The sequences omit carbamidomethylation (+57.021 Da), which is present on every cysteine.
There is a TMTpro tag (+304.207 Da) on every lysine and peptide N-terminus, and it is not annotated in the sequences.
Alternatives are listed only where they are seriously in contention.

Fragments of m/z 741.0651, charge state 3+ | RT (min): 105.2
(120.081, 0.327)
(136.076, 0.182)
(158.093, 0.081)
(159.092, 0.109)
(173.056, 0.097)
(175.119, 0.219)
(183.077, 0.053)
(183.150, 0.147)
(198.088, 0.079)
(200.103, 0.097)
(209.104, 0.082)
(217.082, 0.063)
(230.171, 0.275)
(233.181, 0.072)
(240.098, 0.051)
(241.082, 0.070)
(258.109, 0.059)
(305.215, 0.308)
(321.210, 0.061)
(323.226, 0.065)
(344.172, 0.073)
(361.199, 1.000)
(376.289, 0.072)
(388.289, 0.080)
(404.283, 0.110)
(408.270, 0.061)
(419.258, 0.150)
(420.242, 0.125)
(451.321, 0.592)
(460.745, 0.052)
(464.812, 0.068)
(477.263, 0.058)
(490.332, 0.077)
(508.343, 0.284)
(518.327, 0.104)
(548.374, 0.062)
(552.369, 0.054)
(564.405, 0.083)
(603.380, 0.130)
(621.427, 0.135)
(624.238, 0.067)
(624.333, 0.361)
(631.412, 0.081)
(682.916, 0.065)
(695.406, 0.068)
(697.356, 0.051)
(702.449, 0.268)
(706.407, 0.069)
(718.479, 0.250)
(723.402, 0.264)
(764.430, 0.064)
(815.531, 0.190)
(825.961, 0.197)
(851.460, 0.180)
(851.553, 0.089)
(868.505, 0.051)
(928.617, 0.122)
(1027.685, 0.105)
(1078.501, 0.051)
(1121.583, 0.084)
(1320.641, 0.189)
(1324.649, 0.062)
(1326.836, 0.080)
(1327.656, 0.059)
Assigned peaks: 451.321 [y1], 508.343 [y2], 621.427 [y3], 718.479 [y4], 420.242 [b1], 477.263 [b2], 624.333 [b3], 723.402 [b4], 851.460 [b5], 490.332 [y2-H2O], 695.406 [a4], 120.081 [immonium F], 305.215 [intact tag]
Call: DGFVQSEGTMFPIGK
ID confidence: 0.99
PTMs: only the fixed ones
Formula: C88[13C]14H159N19[15N]4O29S
Calculated monoisotopic mass: 2220.1746 Da
Mass error: -0.5 ppm
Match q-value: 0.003
Order taken from the database: S6-F11

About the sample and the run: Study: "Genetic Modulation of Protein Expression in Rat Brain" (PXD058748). Sampled organism(s): Rattus norvegicus. Sample conditions: material: whole brain. Proteins were digested with trypsin. Mass spectrometer Orbitrap Fusion, fragmentation HCD.